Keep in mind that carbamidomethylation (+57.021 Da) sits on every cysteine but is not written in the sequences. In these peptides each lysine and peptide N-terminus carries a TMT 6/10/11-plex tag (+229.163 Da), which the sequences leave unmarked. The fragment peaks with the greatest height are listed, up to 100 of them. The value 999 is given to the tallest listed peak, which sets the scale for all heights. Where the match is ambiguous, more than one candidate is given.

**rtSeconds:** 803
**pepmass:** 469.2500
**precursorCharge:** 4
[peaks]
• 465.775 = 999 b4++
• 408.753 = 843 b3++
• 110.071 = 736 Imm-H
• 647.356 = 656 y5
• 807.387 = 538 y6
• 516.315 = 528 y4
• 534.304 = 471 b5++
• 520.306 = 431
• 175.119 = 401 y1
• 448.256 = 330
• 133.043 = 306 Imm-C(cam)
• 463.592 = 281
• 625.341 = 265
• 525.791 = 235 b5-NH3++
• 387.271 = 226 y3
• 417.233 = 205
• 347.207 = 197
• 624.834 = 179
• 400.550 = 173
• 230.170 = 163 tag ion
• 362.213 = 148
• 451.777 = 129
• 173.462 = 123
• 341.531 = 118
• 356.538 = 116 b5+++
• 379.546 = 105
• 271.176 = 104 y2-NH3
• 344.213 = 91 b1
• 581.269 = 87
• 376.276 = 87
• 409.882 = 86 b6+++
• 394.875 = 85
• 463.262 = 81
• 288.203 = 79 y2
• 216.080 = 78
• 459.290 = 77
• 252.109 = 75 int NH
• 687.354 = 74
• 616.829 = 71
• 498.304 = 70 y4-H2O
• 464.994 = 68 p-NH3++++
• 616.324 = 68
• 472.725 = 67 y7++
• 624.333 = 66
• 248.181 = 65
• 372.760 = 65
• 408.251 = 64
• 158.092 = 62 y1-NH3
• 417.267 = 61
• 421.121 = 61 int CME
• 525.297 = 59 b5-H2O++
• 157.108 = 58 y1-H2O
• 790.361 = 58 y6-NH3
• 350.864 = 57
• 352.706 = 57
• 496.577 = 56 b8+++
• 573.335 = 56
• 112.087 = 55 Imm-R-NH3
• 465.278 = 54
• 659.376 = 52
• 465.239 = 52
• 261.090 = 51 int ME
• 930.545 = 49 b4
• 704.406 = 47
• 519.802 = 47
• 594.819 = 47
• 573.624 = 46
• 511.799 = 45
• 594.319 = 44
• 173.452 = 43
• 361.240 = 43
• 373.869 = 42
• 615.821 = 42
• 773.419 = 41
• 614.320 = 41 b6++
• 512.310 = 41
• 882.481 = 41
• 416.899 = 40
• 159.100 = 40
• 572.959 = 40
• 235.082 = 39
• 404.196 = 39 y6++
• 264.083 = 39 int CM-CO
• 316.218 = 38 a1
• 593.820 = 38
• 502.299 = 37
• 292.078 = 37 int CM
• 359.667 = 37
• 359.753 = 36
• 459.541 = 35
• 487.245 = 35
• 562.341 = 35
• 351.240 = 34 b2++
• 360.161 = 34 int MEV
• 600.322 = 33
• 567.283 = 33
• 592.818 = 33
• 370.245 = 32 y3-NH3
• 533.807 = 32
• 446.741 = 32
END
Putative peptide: NKDNHCMEVIR
Estimated confidence: 0.99
Modified residues: only the fixed ones; Intensity explained: 60%; Cleavages seen: 10 of 10; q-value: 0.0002; Order not shown by the fragments: none

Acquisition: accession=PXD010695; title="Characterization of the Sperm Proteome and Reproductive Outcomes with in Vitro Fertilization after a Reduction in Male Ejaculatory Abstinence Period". Species sampled: Homo sapiens. Recorded for this sample: material: sperm from semen; clinical group: normal. The sample was digested using trypsin. Acquisition: HCD on Orbitrap Fusion.